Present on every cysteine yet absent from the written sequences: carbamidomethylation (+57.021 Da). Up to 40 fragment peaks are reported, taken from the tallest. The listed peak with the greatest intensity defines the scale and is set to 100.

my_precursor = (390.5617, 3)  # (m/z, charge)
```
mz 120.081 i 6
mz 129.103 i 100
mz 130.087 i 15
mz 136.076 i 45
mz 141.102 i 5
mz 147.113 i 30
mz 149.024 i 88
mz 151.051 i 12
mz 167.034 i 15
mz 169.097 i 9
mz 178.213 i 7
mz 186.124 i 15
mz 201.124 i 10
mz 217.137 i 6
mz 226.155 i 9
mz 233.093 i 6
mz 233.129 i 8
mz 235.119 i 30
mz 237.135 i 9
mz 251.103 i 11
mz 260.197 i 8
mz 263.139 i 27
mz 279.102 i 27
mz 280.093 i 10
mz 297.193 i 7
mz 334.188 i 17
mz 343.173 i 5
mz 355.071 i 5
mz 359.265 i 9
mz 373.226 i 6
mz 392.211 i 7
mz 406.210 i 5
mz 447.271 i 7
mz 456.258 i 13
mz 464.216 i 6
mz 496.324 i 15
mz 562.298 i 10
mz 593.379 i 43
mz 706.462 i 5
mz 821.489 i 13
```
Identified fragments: y1 +K = 147.11; y2 +I = 260.20; y3 +V = 359.27; y4 +H = 496.32; y5 +P = 593.38; y5++ = 297.19; y6 +L = 706.46; y7 +D = 821.49; b2 +GK = 186.12; b4 +YD = 464.22; b7++ +LPH = 406.21; y1-H2O = 129.10; y1-NH3 = 130.09; b2-NH3 = 169.10; int(PHV) = 334.19; int(LPHV) = 447.27; imm. Y = 136.08
Peptide candidates:
  GKYDLPHVIK (near certain)
PTMs: none
Formula: C55H88N14O14
Precursor error: +2.4 ppm
Matched intensity: 51%
Cleavages seen: 8 of 9
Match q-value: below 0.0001
Observed mass: 1168.663 Da

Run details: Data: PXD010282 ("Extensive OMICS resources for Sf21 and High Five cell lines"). The study's record names Spodoptera frugiperda and Trichoplusia ni. The sample: strain: High Five; material: cells; extract: tryptic peptides, high pH reversed-phase prefractionated; method: MaxQuant Andromeda peak list, HCD FTMS. Digestion of the proteins employed trypsin. Fragments with a clear isotope pattern were recalculated as singly charged ions.